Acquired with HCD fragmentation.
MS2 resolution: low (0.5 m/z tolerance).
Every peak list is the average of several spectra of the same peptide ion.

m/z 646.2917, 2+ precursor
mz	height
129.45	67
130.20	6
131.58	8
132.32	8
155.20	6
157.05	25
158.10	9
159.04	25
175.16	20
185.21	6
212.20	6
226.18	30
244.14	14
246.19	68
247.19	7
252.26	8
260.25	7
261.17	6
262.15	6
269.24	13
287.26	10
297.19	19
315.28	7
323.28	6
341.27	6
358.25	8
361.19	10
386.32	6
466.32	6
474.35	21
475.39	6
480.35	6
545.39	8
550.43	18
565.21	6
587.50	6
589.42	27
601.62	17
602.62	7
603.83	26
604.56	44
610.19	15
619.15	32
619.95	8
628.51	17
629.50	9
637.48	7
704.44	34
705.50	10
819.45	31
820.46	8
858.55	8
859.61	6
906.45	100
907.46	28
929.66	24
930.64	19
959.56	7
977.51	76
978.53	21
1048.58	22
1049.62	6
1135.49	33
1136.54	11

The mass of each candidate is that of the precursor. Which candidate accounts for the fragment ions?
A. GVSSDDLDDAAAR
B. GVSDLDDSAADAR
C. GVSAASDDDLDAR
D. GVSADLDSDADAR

Answer: C, GVSAASDDDLDAR. Matches among the b and y ions: 6 for A, 10 for B, 15 for C and 9 for D.

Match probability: 0.99
Fragment matches:
* 175.16 = y1
* 226.18 = b3-H2O
* 244.14 = b3
* 246.19 = y2
* 287.26 = a4
* 297.19 = b4-H2O
* 315.28 = b4
* 358.25 = a5
* 361.19 = y3
* 386.32 = b5
* 474.35 = y4
* 475.39 = y4 13C
* 480.35 = y9-H2O(2+)
* 589.42 = y5
* 637.48 = p-H2O(2+)
* 704.44 = y6
* 705.50 = y6 13C
* 819.45 = y7
* 820.46 = y7 13C
* 906.45 = y8
* 907.46 = y8 13C
* 959.56 = y9-H2O
* 977.51 = y9
* 978.53 = y9 13C
* 1048.58 = y10
* 1049.62 = y10 13C
* 1135.49 = y11
* 1136.54 = y11 13C